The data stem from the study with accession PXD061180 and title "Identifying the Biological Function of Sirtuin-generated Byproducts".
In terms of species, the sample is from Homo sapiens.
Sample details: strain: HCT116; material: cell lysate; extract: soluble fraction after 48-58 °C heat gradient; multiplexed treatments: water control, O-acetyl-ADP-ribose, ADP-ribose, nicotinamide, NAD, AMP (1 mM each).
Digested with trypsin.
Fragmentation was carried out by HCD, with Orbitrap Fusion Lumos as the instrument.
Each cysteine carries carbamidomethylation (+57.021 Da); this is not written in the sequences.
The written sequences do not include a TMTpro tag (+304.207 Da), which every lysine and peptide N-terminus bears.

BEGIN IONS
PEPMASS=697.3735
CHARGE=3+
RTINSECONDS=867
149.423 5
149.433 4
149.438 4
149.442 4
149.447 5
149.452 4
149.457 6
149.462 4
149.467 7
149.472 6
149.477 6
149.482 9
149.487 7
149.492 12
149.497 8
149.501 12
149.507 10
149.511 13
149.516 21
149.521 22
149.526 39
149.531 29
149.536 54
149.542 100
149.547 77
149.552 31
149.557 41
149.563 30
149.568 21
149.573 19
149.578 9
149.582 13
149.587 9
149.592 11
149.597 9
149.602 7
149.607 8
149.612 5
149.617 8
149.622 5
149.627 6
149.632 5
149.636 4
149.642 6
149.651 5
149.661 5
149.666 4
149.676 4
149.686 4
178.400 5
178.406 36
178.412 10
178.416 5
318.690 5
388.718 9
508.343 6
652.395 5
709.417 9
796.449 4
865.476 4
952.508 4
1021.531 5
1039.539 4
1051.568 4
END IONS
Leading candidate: IAM[Oxidation]ASASSPASSGGSGK, very likely
Monoisotopic mass: 2089.0971 Da
Error: +0.8 ppm
Matched intensity: 5%
Cleavages seen: 7 of 16
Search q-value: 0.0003
From protein: BRCA1-associated protein (BRAP, Q7Z569)
Observed mass: 2089.099 Da
What each peak is:
| m/z | ion |
|---|---|
| 508.343 | y2 +GK |
| 652.395 | y4 +GS |
| 709.417 | y5 +G |
| 796.449 | y6 +S |
| 1051.568 | y9 +PAS |
| 865.476 | b6 |
| 952.508 | b7 +S |
| 1039.539 | b8 +S |
| 1021.531 | b8-H2O |